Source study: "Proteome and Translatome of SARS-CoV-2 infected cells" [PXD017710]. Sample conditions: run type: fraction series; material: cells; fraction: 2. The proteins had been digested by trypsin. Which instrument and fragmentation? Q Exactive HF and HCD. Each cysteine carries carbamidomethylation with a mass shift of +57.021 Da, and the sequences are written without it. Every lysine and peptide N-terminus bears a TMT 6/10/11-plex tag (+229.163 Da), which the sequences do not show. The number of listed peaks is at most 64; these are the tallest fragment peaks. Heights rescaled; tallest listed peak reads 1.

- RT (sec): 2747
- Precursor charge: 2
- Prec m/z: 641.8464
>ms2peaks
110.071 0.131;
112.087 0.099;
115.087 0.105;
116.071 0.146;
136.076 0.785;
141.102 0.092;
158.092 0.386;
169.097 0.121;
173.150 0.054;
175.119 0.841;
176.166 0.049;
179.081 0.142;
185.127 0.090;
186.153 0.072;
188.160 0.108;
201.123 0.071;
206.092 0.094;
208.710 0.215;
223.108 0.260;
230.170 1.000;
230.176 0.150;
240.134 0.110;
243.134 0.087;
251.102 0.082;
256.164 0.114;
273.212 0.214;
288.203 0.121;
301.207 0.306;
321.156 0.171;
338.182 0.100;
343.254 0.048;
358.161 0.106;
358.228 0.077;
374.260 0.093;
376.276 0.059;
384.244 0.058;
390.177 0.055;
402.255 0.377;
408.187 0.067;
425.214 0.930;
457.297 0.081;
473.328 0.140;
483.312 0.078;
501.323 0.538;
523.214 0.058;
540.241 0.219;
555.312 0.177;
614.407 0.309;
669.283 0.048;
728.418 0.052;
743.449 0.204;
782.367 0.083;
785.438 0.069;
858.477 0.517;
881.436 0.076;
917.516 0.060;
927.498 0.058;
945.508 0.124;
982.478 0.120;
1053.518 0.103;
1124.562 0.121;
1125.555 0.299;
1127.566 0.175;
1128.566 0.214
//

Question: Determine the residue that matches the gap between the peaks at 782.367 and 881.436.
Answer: The match is valine (V): gap 99.069, residue mass 99.068.

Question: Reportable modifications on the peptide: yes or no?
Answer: Negative.

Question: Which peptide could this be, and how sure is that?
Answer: ATVLEDSYR
How sure: 0.99
Other contenders: none

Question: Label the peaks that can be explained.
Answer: 175.119 = y1; 338.182 = y2; 425.214 = y3; 540.241 = y4; 669.283 = y5; 782.367 = y6; 881.436 = y7; 982.478 = y8; 301.207 = b1; 402.255 = b2; 501.323 = b3; 614.407 = b4; 743.449 = b5; 858.477 = b6; 945.508 = b7; 158.092 = y1-NH3; 321.156 = y2-NH3; 408.187 = y3-NH3; 523.214 = y4-NH3; 384.244 = b2-H2O; 483.312 = b3-H2O; 927.498 = b7-H2O; 273.212 = a1; 374.260 = a2; 473.328 = a3; 917.516 = a7; 201.123 = internal-TV; 223.108 = internal-SY-CO; 243.134 = internal-LE; 251.102 = internal-SY; 358.161 = internal-LED; 112.087 = imm R-NH3; 136.076 = imm Y; 230.170 = intact tag

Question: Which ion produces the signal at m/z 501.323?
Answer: Ion: b3. m/z: 501.323. Corresponds to the first 3 residues (ATV), charge 1+.

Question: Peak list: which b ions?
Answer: b1, b2, b3, b4, b5, b6 and b7.

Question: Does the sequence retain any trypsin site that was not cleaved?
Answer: Missed sites: 0.

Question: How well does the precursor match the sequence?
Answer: Using the theoretical m/z of 641.8457, one obtains an error of +1.1 ppm.